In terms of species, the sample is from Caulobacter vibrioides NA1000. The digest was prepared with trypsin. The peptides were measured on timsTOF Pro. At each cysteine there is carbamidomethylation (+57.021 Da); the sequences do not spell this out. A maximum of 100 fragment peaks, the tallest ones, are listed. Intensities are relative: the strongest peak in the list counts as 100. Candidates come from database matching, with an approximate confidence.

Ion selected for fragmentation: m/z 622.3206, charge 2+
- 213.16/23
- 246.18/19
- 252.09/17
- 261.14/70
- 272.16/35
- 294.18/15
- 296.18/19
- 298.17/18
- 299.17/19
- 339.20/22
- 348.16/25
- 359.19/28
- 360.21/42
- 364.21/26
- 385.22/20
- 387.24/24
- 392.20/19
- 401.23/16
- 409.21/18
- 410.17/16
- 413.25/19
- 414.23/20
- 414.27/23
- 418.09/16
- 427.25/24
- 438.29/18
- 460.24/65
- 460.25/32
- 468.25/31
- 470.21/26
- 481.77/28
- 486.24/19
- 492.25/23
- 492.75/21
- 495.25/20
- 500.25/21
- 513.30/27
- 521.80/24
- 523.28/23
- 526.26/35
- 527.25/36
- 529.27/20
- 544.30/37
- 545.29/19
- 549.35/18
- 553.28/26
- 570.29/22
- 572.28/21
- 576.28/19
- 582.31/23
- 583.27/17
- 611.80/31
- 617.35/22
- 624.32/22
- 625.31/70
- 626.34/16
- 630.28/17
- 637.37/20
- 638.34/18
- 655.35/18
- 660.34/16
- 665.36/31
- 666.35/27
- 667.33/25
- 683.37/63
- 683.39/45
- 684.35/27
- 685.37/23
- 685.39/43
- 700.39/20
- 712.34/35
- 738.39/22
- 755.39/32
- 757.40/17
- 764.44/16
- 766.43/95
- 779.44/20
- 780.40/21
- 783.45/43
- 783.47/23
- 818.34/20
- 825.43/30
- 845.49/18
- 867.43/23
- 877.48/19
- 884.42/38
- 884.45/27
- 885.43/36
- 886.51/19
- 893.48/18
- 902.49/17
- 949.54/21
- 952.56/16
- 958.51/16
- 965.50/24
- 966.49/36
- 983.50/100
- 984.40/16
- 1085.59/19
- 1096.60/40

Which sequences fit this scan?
{"TGLSPDIAEVIE": "confident"}

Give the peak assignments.
261.14 is y2 | 272.16 is b3 | 359.19 is b4 | 360.21 is y3 | 655.35 is y6-H2O | 666.35 is b7-H2O | 684.35 is b7 | 755.39 is b8 | 867.43 is y8-H2O | 884.45 is b9 | 885.43 is y8 | 965.50 is b10-H2O | 983.50 is b10 | 1085.59 is y10 | 1096.60 is b11

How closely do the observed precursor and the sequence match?
Calculated m/z 622.3245 implies an error of -6.2 ppm.

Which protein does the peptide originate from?
Isoprenyl transferase (uppS, Q9A707), residues 118 to 129.

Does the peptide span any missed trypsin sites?
Missed sites: 0.